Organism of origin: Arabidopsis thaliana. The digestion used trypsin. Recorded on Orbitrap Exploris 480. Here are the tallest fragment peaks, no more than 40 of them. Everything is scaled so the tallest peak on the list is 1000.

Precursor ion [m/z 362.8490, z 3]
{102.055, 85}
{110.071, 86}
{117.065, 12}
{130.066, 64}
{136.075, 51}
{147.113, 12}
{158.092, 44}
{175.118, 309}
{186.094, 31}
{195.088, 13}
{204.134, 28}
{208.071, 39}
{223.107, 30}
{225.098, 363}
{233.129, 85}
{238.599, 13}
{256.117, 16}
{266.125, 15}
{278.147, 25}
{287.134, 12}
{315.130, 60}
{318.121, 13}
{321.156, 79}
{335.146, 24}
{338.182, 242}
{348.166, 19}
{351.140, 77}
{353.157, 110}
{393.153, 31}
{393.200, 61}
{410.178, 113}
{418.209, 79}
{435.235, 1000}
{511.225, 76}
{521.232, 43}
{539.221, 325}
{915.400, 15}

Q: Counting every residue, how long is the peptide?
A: Length: 9 residues.

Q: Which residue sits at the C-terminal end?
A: R, arginine.

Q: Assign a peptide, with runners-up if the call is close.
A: SHQGEIPYR - 0.99

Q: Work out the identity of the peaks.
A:
435.235	y3
225.098	b2
539.221	b5
175.118	y1
338.182	y2
410.178	b4
353.157	b3
110.071	immonium H
102.055	immonium E
321.156	y2-NH3
418.209	y3-NH3
511.225	a5
315.130	int QGE
136.075	immonium Y
158.092	y1-NH3
393.153	b4-NH3
335.146	b3-H2O
266.125	int HQ

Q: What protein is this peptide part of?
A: Ferredoxin--NADP reductase, leaf isozyme 2, chloroplastic (LFNR2, Q8W493), residues 118 to 126; the same sequence is also encoded elsewhere (other genes: 2).

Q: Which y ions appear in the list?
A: y1, y2 and y3.

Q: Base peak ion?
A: Peak at m/z 435.235, assigned y3: the last 3 residues (PYR), charge 1+.